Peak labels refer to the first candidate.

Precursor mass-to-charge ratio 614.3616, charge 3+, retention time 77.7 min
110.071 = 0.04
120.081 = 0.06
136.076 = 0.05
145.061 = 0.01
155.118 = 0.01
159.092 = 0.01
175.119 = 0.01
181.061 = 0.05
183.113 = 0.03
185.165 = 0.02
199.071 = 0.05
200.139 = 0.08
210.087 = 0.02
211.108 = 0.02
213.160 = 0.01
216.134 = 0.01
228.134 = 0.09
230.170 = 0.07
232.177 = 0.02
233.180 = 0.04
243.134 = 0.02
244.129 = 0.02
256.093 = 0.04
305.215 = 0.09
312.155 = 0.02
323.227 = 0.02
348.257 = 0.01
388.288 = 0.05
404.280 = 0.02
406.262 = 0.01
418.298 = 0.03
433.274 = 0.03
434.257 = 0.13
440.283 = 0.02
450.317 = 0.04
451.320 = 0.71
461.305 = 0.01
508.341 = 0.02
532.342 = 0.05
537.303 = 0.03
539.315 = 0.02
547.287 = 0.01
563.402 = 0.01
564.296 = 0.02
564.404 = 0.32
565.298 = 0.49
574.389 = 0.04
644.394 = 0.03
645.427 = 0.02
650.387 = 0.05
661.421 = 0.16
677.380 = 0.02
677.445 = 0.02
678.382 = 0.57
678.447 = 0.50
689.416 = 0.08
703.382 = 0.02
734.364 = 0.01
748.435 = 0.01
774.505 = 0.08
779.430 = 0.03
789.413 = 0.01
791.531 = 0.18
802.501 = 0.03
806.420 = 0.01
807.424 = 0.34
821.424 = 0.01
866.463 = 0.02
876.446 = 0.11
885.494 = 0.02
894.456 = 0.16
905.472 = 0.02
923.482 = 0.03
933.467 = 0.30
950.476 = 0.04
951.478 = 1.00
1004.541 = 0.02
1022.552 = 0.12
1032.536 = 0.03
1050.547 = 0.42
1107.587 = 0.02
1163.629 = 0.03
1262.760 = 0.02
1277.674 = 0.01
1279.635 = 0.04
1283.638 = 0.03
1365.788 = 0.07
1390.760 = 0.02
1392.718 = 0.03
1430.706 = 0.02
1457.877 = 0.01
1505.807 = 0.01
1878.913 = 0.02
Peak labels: 451.320 (y1 +K[TMTpro]); 564.404 (y2 +L); 678.447 (y3 +N); 791.531 (y4 +I); 434.257 (b1 +[TMTpro]-E); 565.298 (b2 +M); 678.382 (b3 +I); 807.424 (b4 +E); 894.456 (b5 +S); 951.478 (b6 +G); 1050.547 (b7 +V); 1163.629 (b8 +I); 1277.674 (b9 +N); 1390.760 (b10 +L); 661.421 (y3-NH3); 774.505 (y4-NH3); 547.287 (b2-H2O); 789.413 (b4-H2O); 876.446 (b5-H2O); 933.467 (b6-H2O); 1032.536 (b7-H2O); 406.262 (a1); 537.303 (a2); 650.387 (a3); 779.430 (a4); 866.463 (a5); 923.482 (a6); 1022.552 (a7); 145.061 (internal SG); 185.165 (internal VI-CO); 200.139 (internal IN-CO); 213.160 (internal VI); 228.134 (internal IN); 243.134 (internal IE); 244.129 (internal SGV); 440.283 (internal VINL); 305.215 (cleaved tag)
Peptide: [TMTpro]-EMIESGVINLK[TMTpro]
Estimated probability: 0.99
Mods: a TMTpro tag on the N-terminus and a TMTpro tag on K11; Formula: C69[13C]14H143N15[15N]4O24S; Calculated monoisotopic mass: 1840.0625 Da; Share of listed intensity explained: 80%; Precursor neutral mass: 1840.063 Da; Peptide ends: one end was not made by the enzyme; Stretches of unproven order: none

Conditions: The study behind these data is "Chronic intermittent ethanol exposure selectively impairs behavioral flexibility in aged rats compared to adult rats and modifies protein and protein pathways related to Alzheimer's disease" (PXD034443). The sample comes from Rattus norvegicus. Sample details: material: hippocampus; time: aged (70 weeks old at start); tmt mix: ethanol gavage and water gavage rats; fraction: 4. The proteins had been digested by trypsin. For these measurements the instrument was Q Exactive HF.